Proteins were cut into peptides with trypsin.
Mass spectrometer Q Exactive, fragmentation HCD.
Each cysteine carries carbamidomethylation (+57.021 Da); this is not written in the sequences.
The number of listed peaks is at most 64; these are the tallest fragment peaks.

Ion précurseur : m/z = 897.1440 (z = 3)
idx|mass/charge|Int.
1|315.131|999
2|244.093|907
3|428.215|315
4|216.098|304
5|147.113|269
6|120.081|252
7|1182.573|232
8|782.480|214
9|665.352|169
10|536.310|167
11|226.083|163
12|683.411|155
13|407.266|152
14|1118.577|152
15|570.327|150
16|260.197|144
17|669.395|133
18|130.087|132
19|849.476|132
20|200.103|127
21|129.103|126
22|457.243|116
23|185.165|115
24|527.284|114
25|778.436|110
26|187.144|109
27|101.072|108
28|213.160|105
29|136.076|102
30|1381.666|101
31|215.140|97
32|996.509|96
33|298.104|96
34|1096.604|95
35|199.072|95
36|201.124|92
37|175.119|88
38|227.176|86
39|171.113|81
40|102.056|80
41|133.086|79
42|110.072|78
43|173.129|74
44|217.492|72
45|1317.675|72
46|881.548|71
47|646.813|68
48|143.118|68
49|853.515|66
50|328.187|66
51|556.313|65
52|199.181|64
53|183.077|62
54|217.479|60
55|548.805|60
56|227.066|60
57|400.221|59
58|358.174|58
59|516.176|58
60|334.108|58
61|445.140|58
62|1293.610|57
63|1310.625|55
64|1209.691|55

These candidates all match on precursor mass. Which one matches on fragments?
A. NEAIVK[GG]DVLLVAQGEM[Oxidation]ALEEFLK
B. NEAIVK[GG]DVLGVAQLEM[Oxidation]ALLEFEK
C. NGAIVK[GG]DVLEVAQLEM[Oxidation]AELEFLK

Chosen: A (NEAIVK[GG]DVLLVAQGEM[Oxidation]ALEEFLK). How many b and y ions does each candidate match? 18 for A, 11 for B and 7 for C.

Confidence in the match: very strong, 99%
Peak identities: 101.072 [immonium Q]; 102.056 [immonium E]; 120.081 [immonium F]; 129.103 [y1-H2O]; 130.087 [y1-NH3]; 143.118 [internal VA-CO]; 147.113 [y1]; 171.113 [internal VA]; 185.165 [internal IV-CO]; 199.181 [internal LL-CO]; 200.103 [internal AQ]; 213.160 [internal IV]; 216.098 [a2]; 226.083 [b2-H2O]; 227.066 [b2-NH3]; 227.176 [internal LL]; 244.093 [b2]; 260.197 [y2]; 298.104 [b3-NH3]; 315.131 [b3]; 328.187 [internal DVL]; 334.108 [internal GEM[Oxidation]]; 358.174 [internal K[GG]D]; 400.221 [a4]; 407.266 [y3]; 428.215 [b4]; 457.243 [internal VK[GG]D]; 527.284 [b5]; 536.310 [y4]; 548.805 [b9^2]; 556.313 [internal VK[GG]DV]; 570.327 [internal IVK[GG]D]; 646.813 [y11-H2O^2]; 665.352 [y5]; 778.436 [y6]; 849.476 [y7]; 996.509 [y8]; 1096.604 [b9]; 1118.577 [y10-CH4SO]; 1182.573 [y10]; 1209.691 [b10]; 1293.610 [y11-NH3]; 1310.625 [y11]; 1317.675 [y12-CH4SO]; 1381.666 [y12]